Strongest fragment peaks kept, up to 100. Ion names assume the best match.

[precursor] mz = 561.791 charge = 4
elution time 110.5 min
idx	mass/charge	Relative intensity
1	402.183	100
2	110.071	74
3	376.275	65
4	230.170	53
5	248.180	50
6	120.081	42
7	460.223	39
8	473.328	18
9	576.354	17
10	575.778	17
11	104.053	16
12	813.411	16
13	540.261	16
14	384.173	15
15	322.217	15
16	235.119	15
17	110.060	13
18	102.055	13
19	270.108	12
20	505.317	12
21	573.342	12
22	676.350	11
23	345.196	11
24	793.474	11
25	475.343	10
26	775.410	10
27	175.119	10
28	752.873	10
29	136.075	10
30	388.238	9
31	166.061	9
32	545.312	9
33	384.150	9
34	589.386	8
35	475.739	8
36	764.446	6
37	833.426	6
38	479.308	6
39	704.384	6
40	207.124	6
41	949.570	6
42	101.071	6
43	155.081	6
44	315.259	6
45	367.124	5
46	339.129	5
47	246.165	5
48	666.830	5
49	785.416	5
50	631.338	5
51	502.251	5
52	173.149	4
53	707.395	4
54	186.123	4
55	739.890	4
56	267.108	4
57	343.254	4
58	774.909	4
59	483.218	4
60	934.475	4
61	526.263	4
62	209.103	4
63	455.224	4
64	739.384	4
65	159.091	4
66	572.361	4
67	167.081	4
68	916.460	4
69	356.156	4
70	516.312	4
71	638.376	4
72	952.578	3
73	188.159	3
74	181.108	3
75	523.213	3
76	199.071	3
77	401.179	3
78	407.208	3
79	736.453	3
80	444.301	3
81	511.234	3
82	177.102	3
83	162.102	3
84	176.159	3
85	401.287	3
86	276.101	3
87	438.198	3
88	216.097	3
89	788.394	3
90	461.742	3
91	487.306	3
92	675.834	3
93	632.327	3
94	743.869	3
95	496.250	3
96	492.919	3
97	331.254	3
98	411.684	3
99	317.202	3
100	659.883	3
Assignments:
376.275 y1 +K(tmt)
505.317 y2 +E
576.354 y3 +A
707.395 y4 +M
343.254 b1 +(tmt)-L
444.301 b2 +T
573.342 b3 +E
704.384 b4 +M
833.426 b5 +E
934.475 b6 +T
487.306 y2-18
345.196 y4-18^2+
916.460 b6-18
315.259 a1
101.071 imm. Q
102.055 imm. E
104.053 imm. M
230.170 cleaved tag
Shortlist: {"(tmt)-LTEMETM(ox)QSQLMAEK(tmt)": "good"}
Monoisotopic mass: 2243.1253 Da | Matched intensity: 24% | Backbone bonds with an ion: 10 of 14 | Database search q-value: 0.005 | Organism: Mus musculus | Observed mass: 2243.135 Da | Order taken from the database: M7-L11

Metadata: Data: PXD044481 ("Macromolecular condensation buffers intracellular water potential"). The sample derives from Mus musculus. Conditions of this sample: material: primary lung fibroblasts; tmt channels: control, hypoosmotic, hyperosmotic, low temperature, high temperature (duplicates) mixed in one run. Proteins were cut into peptides with trypsin. Spectra were recorded on Q Exactive using HCD fragmentation.